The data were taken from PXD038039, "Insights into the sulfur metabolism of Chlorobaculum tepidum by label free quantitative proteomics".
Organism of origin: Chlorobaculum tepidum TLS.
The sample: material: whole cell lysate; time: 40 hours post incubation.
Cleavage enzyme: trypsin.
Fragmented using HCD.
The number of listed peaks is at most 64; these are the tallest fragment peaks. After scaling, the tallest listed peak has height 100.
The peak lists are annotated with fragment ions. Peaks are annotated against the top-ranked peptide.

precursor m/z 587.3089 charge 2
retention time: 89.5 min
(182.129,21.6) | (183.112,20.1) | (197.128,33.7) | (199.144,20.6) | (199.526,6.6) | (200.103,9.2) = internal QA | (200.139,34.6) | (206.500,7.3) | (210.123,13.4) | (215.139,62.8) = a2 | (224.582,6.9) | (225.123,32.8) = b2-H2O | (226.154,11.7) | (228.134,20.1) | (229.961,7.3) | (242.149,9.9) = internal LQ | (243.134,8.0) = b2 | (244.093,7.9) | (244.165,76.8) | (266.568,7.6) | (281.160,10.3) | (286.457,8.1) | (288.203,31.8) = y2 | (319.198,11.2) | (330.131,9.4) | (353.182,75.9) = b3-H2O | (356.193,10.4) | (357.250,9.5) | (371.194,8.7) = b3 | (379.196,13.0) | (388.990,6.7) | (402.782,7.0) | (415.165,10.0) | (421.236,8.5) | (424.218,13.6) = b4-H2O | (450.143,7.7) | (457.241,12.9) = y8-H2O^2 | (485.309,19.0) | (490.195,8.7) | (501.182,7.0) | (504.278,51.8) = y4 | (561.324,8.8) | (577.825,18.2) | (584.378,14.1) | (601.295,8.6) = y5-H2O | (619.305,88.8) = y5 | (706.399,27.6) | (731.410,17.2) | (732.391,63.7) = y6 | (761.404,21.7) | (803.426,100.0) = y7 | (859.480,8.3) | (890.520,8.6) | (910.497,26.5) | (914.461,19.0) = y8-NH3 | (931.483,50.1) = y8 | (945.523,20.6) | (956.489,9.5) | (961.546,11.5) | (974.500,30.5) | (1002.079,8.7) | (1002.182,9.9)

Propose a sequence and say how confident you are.
ELQALDSEIR (confidence 99%)
Apparently also in the isolation window: VVDQM[+15.9949]VGALPK, charge 2, m/z 586.82; its peaks: 199.144: b2 | 244.165: y2 | 357.250: y3 | 485.309: y5 | 584.378: y6 | 731.410: y7 | 974.500: y9